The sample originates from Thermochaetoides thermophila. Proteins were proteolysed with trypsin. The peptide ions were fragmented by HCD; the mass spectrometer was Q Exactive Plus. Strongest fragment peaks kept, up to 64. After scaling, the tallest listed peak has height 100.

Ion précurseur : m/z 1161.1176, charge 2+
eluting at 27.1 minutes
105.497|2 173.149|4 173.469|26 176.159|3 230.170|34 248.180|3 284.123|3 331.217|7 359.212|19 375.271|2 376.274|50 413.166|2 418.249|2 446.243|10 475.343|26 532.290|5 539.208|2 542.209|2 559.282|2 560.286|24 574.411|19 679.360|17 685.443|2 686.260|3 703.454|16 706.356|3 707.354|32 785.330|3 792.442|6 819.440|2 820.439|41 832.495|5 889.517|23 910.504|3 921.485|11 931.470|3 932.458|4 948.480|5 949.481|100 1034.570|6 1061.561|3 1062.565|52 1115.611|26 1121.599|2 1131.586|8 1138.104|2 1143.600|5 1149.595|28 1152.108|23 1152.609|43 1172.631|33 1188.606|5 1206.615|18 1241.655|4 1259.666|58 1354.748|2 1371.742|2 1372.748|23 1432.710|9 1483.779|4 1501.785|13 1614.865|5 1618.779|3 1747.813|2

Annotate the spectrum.
mz,ion
376.274,y1 +K[TMT6plex]
475.343,y2 +V
574.411,y3 +V
703.454,y4 +E
832.495,y5 +E
889.517,y6 +G
1115.611,y8 +PE
1172.631,y9 +G
1259.666,y10 +S
1372.748,y11 +I
1501.785,y12 +E
1614.865,y13 +L
359.212,b1 +[TMT6plex]-E
446.243,b2 +S
560.286,b3 +N
707.354,b4 +F
820.439,b5 +L
949.481,b6 +E
1062.565,b7 +I
1149.595,b8 +S
1206.615,b9 +G
1432.710,b11 +PE
1618.779,b13 +GE
1747.813,b14 +E
685.443,y4-H2O
1241.655,y10-H2O
1354.748,y11-H2O
1483.779,y12-H2O
931.470,b6-H2O
932.458,b6-NH3
1131.586,b8-H2O
1188.606,b9-H2O
331.217,a1
418.249,a2
532.290,a3
679.360,a4
792.442,a5
921.485,a6
1034.570,a7
1121.599,a8
1152.108,precursor-H2O^2
1152.609,precursor-NH3^2
284.123,int GPE
413.166,int PEGE
542.209,int PEGEE
230.170,intact tag

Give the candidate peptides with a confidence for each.
[TMT6plex]-ESNFLEISGPEGEEVVK[TMT6plex] (99%)